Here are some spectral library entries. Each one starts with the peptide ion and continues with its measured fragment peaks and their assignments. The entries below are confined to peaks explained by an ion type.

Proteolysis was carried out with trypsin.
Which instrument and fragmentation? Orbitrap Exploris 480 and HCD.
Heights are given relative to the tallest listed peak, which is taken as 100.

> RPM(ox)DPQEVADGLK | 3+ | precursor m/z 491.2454
870.37 : 13 b7
842.43 : 14 y8-NH3
741.33 : 23 b6
731.39 : 38 y7
613.28 : 12 b5
602.35 : 34 y6
516.22 : 100 b4
503.28 : 48 y5
470.25 : 6 y9-NH3(2+)
452.23 : 34 b4-CH4SO
432.25 : 18 y4
401.20 : 10 b3
317.22 : 35 y3
307.14 : 6 b5(2+)
260.20 : 6 y2
258.62 : 7 b4(2+)
254.16 : 14 b2
244.09 : 10 ADG internal
147.11 : 60 y1
130.09 : 36 y1-NH3
129.10 : 53 y1-H2O
Chance of being right: 99%

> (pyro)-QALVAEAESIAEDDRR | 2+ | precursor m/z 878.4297
1581.73 : 7 b15
1361.63 : 8 y12
1344.60 : 21 y12-NH3
1343.62 : 5 y12-H2O
1290.59 : 6 y11
1273.57 : 17 y11-NH3
1272.58 : 5 y11-H2O
1161.55 : 9 y10
1144.52 : 23 y10-NH3
1143.54 : 6 y10-H2O
1090.51 : 5 y9
1073.49 : 16 y9-NH3
1072.50 : 5 y9-H2O
977.49 : 11 b10-H2O
961.47 : 9 y8
944.44 : 19 y8-NH3
943.46 : 6 y8-H2O
882.42 : 6 b9
869.42 : 35 precursor-H2O(2+)
864.41 : 11 b9-H2O
857.41 : 11 y7-NH3
795.39 : 13 b8
787.40 : 6 y14(2+)
761.35 : 10 y6
744.33 : 24 y6-NH3
730.85 : 13 y13(2+)
681.32 : 20 y12(2+)
673.29 : 7 y5-NH3
666.35 : 28 b7
645.80 : 8 y11(2+)
595.31 : 44 b6
581.28 : 48 y10(2+)
561.27 : 14 y4
545.76 : 6 y9(2+)
544.25 : 6 y4-NH3
543.26 : 5 y4-H2O
481.24 : 36 y8(2+)
466.27 : 62 b5
446.25 : 37 y3
429.22 : 6 y3-NH3
428.24 : 12 y3-H2O
401.17 : 8 AEAE internal
395.23 : 83 b4
367.23 : 44 a4
331.22 : 100 y2
314.19 : 7 y2-NH3
313.21 : 13 y2-H2O
300.16 : 8 VAE internal
296.16 : 20 b3
272.12 : 8 AEA internal
268.17 : 7 a3
201.09 : 12 AE internal
175.12 : 53 y1
171.11 : 5 VA internal
112.09 : 9 imm. R-NH3
Chance of being right: 99%

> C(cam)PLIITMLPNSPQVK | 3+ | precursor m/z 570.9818
882.50 : 4 y8
829.43 : 6 b7
811.42 : 10 b7-H2O
769.42 : 100 y7
752.40 : 7 y7-NH3
751.41 : 7 y7-H2O
698.40 : 22 b6
680.38 : 38 b6-H2O
672.37 : 29 y6
670.40 : 4 a6
655.34 : 5 y6-NH3
654.36 : 5 y6-H2O
623.31 : 12 PNSPQV internal
597.34 : 15 b5
569.35 : 4 a5
558.32 : 23 y5
540.32 : 5 y5-H2O
524.25 : 10 PNSPQ internal
484.26 : 29 b4
471.29 : 36 y4
456.26 : 10 a4
437.31 : 7 PLII internal
412.22 : 4 LPNS internal
385.21 : 42 y7(2+)
376.70 : 9 y7-NH3(2+)
376.21 : 4 y7-H2O(2+)
371.17 : 33 b3
325.19 : 10 LPN internal
324.23 : 12 PLI internal
313.15 : 3 SPQ internal
299.13 : 9 PNS internal
295.14 : 3 SPQ-H2O internal
246.18 : 5 y2
227.18 : 5 LI internal
226.12 : 13 PQ internal
215.14 : 4 IT internal
212.10 : 11 PN internal
211.14 : 9 PL internal
199.18 : 10 LI-CO internal
183.15 : 4 PL-CO internal
147.11 : 8 y1
130.09 : 4 y1-NH3
129.10 : 7 y1-H2O
Chance of being right: 99%

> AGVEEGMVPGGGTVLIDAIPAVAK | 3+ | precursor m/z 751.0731
1241.58 : 9 b14
1223.57 : 4 b14-H2O
1142.51 : 12 b13
1124.50 : 13 b13-H2O
1010.62 : 22 y10
897.54 : 43 y9
784.46 : 66 y8
773.35 : 41 b8
755.34 : 7 b8-H2O
745.35 : 9 a8
739.93 : 9 y16(2+)
674.28 : 24 b7
669.43 : 21 y7
656.27 : 6 b7-H2O
646.28 : 4 a7
598.39 : 17 y6
486.22 : 5 b5
485.31 : 100 y5
469.24 : 13 PGGGTV internal
413.24 : 8 LIDA internal
370.17 : 11 PGGGT internal
357.18 : 7 b4
342.20 : 5 LID internal
339.20 : 13 PAVA internal
317.22 : 8 y3
300.16 : 10 IDA internal
269.13 : 7 PGGG internal
268.17 : 18 PAV internal
229.12 : 9 VE internal
228.13 : 7 b3
227.18 : 5 LI internal
218.15 : 15 y2
213.16 : 4 VL internal
201.12 : 6 y2-NH3
200.14 : 6 a3
199.18 : 13 LI-CO internal
185.16 : 5 VL-CO internal
169.10 : 12 PA internal
147.11 : 7 y1
129.10 : 8 y1-H2O
Chance of being right: 99%

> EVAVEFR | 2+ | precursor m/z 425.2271
720.40 : 3 y6
621.33 : 100 y5
604.31 : 3 y5-NH3
550.30 : 40 y4
533.27 : 1 y4-NH3
451.23 : 73 y3
433.22 : 9 y3-H2O
322.19 : 53 y2
305.16 : 10 y2-NH3
300.16 : 6 b3
282.15 : 8 b3-H2O
277.12 : 1 EF internal
275.65 : 2 y4(2+)
259.11 : 1 EF-H2O internal
249.12 : 2 EF-CO internal
229.12 : 13 b2
211.11 : 8 b2-H2O
201.12 : 69 a2
175.12 : 22 y1
171.11 : 11 VA internal
158.09 : 8 y1-NH3
143.12 : 28 VA-CO internal
120.08 : 5 imm. F
112.09 : 2 imm. R-NH3
Chance of being right: 99%